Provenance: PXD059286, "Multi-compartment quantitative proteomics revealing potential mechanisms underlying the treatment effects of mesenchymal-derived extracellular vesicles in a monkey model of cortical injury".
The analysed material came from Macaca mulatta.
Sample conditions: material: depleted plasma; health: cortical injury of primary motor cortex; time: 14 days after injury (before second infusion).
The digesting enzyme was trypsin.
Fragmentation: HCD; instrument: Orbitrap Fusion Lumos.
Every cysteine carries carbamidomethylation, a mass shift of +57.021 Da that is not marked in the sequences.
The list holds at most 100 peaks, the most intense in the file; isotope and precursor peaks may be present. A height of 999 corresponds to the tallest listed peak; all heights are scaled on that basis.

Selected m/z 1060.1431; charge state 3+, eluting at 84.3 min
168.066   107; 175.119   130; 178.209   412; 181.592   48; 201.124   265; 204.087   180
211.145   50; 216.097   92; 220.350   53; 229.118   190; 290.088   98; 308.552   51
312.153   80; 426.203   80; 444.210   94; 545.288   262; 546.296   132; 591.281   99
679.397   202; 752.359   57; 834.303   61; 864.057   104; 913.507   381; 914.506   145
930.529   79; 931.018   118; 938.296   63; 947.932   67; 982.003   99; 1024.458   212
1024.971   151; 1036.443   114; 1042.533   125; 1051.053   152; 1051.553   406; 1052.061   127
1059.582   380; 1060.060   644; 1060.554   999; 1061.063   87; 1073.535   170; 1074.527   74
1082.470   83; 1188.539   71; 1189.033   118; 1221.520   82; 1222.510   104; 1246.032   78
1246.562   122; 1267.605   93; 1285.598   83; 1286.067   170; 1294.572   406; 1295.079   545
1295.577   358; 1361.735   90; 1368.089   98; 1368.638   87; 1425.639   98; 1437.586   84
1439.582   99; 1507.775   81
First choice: DLTNFPDNVDHQEEEQGHCPHPFFIR, 0.90
PTMs: only the fixed ones | Chemical formula: C139H196N40O45S | Calculated mass: 3177.3999 Da | Bond coverage: 11 of 25 | Protein: PZP alpha-2-macroglobulin like (LOC100430319, A0A1D5QF45) | Observed mass: 3177.407 Da | Residues whose order the peaks leave open: D1-L2, T3-N4, N8-D10, H11-Q16, G17-H18, P20-H21, P22-I25
Assignments: 175.119 y1; 679.397 y5; 913.507 y7; 1073.535 y8; 1267.605 y10; 1024.458 y16^2; 1188.539 y19^2; 1246.032 y20^2; 1294.572 y21^2; 1368.089 y22^2; 229.118 b2; 444.210 b4; 591.281 b5; 1286.067 y21-NH3^2; 312.153 b3-H2O; 426.203 b4-H2O; 1437.586 b24-NH3^2; 201.124 a2; 216.097 int TN; 914.506 y7 iso1; 1189.033 y19^2 iso1; 1295.079 y21^2 iso1; 1295.577 y21^2 iso2